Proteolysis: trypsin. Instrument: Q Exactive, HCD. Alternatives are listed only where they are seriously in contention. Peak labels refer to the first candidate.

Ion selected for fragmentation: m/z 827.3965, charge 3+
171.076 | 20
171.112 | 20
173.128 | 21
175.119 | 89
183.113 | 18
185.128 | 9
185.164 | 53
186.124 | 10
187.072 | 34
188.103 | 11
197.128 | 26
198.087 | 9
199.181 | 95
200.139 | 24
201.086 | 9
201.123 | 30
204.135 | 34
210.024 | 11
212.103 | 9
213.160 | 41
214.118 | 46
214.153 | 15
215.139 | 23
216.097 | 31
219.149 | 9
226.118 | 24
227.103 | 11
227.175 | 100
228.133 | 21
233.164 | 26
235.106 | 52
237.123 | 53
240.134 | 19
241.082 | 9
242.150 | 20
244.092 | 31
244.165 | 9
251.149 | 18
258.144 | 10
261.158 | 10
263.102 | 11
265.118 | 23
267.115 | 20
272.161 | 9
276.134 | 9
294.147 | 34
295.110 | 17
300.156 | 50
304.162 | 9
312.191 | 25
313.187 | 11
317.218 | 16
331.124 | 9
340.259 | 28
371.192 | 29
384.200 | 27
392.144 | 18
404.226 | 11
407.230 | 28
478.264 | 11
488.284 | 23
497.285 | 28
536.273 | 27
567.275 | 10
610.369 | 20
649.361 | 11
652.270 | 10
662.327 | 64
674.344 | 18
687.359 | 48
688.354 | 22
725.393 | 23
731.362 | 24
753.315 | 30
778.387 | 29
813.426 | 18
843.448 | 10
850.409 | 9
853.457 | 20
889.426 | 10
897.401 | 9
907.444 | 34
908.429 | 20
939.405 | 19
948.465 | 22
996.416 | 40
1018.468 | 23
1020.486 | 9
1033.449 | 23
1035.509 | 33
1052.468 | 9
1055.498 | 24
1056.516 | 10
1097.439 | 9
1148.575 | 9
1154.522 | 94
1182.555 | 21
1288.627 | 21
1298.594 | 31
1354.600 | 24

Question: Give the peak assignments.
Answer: 294.147 (y2) | 907.444 (y7) | 1035.509 (y8) | 1298.594 (b11) | 778.387 (y6) | 497.285 (b4) | 407.230 (y3) | 536.273 (y4) | 384.200 (b3) | 1055.498 (b9) | 725.393 (b6) | 1018.468 (y8-NH3) | 1182.555 (y9) | 610.369 (b5) | 853.457 (b7) | 649.361 (y5) | 889.426 (y7-H2O) | 843.448 (y7-CH4SO) | 276.134 (y2-H2O) | 219.149 (a2)

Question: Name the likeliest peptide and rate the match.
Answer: FVHLLDQSDQDFQEELELM(ox)K
Estimated confidence: 0.99
Probably co-isolated: DALAEPEMMVTDFGK, charge 2, m/z 827.38; its peaks: 187.072 (b2) | 204.135 (y2) | 300.156 (b3) | 371.192 (b4) | 567.275 (y5) | 1154.522 (y10) | 1354.600 (y12)